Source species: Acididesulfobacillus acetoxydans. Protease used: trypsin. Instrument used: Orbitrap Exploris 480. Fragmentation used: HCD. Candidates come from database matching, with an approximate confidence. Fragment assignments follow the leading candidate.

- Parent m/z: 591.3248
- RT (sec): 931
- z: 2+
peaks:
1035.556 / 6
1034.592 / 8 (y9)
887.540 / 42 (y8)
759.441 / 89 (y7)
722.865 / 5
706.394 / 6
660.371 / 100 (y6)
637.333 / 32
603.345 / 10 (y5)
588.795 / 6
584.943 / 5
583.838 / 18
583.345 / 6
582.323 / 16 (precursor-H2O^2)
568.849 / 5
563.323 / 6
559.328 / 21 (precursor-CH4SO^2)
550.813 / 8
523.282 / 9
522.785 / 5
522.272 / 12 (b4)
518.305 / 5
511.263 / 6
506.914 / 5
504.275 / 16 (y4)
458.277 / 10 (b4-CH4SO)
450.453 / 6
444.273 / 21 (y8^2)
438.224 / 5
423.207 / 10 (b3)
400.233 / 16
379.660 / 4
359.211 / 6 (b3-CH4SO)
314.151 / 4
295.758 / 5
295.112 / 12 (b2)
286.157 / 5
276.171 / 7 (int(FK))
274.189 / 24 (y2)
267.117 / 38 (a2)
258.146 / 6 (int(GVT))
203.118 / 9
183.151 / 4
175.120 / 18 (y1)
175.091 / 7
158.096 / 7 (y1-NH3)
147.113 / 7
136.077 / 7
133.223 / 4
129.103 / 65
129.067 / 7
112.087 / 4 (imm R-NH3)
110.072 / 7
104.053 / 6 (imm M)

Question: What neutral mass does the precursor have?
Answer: 1180.635 Da, found by subtracting 1.00728 from the m/z and multiplying the difference by 2.

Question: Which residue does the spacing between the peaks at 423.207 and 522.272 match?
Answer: The step is 99.065; valine (V) has residue mass 99.068 and matches it.

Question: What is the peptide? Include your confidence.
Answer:
* M(+15.99)FKVGVTEVR	very high